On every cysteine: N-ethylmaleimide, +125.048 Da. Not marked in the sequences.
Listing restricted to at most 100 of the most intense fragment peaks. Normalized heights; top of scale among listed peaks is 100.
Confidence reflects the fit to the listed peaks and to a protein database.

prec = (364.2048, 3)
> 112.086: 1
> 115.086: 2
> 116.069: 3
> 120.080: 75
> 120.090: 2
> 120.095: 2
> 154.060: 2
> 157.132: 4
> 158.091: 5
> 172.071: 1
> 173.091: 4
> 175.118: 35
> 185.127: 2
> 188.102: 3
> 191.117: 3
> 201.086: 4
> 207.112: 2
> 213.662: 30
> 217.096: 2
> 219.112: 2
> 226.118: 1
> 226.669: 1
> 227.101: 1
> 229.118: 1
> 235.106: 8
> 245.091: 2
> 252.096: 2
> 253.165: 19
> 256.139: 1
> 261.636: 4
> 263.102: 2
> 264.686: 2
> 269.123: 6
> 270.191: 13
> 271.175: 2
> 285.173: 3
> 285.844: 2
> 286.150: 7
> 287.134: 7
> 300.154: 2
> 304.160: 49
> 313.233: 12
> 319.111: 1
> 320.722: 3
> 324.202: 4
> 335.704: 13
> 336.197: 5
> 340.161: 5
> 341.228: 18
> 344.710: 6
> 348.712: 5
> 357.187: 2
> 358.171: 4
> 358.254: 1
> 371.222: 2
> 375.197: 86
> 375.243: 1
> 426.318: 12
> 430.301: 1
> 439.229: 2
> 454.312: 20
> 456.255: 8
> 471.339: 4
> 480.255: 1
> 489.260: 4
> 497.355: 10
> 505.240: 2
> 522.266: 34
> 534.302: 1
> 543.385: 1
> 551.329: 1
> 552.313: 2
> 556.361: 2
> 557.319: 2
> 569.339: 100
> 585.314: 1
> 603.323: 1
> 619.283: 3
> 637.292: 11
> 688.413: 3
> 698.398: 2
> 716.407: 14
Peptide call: LRALDFAER [99%]
PTMs: none
Chemical formula: C48H79N15O14
Precursor error: -0.5 ppm
Protein: 60S ribosomal protein L2 (FGENESH: predicted gene_1.22, A0A061BIG9)
Stretches of unproven order: none
Ions assigned:
- b5, 569.339
- y3, 375.197
- imm(F), 120.080
- y2, 304.160
- y1, 175.118
- y4, 522.266
- b4, 454.312
- b2-NH3, 253.165
- b3, 341.228
- b6, 716.407
- b2, 270.191
- a4, 426.318
- a3, 313.233
- y5, 637.292
- internal DF-CO, 235.106
- internal RALD, 456.255
- y2-H2O, 286.150
- y2-NH3, 287.134
- y1-NH3, 158.091
- b3-NH3, 324.202
- internal AE, 201.086
- internal AL-CO, 157.132
- y3-NH3, 358.171
- y4 2+, 261.636
- y8 2+, 489.260
- internal AE-CO, 173.091
- b5 2+, 285.173
- internal FA-CO, 191.117
- y3 2+, 188.102
- y5-H2O, 619.283
- a6, 688.413
- internal FA, 219.112
- y4-NH3, 505.240
- internal AL, 185.127
- y3-H2O, 357.187
- internal ALD, 300.154
- b6-H2O, 698.398
- internal DF, 263.102
- b5-NH3, 552.313
- y8-H2O 2+, 480.255
- imm(R-NH3), 112.086
- internal LD, 229.118
- b5-H2O, 551.329

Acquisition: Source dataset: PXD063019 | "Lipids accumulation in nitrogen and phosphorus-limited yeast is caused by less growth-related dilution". Species in the dataset: Yarrowia lipolytica and Rhodotorula toruloides. The sample: strain: IFO0880; material: cells; method: label-free data-dependent acquisition, Orbitrap Fusion Lumos. The enzyme used for digestion was trypsin. The method of fragmentation was HCD.